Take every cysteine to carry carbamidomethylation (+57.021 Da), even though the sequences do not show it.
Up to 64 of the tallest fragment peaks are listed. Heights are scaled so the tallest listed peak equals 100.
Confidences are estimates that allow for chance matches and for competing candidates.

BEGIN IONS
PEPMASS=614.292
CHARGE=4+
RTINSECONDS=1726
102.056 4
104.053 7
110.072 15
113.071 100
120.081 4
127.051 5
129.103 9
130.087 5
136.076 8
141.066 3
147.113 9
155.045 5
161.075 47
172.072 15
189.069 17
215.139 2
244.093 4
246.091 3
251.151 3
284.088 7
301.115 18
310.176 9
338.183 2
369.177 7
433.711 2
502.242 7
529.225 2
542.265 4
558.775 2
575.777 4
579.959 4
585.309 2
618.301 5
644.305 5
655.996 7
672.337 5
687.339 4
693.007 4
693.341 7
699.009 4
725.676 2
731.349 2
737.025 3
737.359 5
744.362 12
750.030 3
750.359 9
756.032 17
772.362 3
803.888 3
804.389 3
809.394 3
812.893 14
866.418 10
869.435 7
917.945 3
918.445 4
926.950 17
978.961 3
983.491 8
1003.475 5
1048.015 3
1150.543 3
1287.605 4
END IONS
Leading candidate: GMGNEIDLHTVHFHGHSFQYK (very high, 99%)
PTMs: none
Calculated mass: 2453.1335 Da
Explained intensity: 67%
Protein: Ceruloplasmin (CP, P00450)
Protein positions: 986-1006
Species: Homo sapiens
Residues whose order the peaks leave open: G1-M2, T10-V11, F18-Q19
Peak annotations: 102.056 Imm-E; 104.053 Imm-M; 110.072 Imm-H; 120.081 Imm-F; 129.103 y1-H2O; 130.087 y1-NH3; 136.076 Imm-Y; 147.113 y1; 161.075 a2; 172.072 internal-GN; 189.069 b2; 244.093 internal-NE; 246.091 b3; 251.151 internal-LH; 301.115 internal-GNE; 310.176 y2; 338.183 internal-HTV; 433.711 y7++; 502.242 y8++; 542.265 y13+++; 575.777 y9++; 579.959 y14+++; 585.309 y4; 618.301 y15+++; 644.305 y10++; 655.996 y16+++; 672.337 y5; 699.009 y17+++; 737.025 y18+++; 737.359 y18+++ isotope; 744.362 y12++; 756.032 y19+++; 803.888 y13-H2O++; 804.389 y13-H2O++ isotope; 809.394 y6; 812.893 y13++; 866.418 y7; 869.435 y14++; 917.945 y15-H2O++; 918.445 y15-H2O++ isotope; 926.950 y15++; 983.491 y16++; 1003.475 y8; 1048.015 y17++; 1150.543 y9; 1287.605 y10

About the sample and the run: Sample organism: Homo sapiens. Sample conditions: material: blood plasma. Fragmentation method: HCD.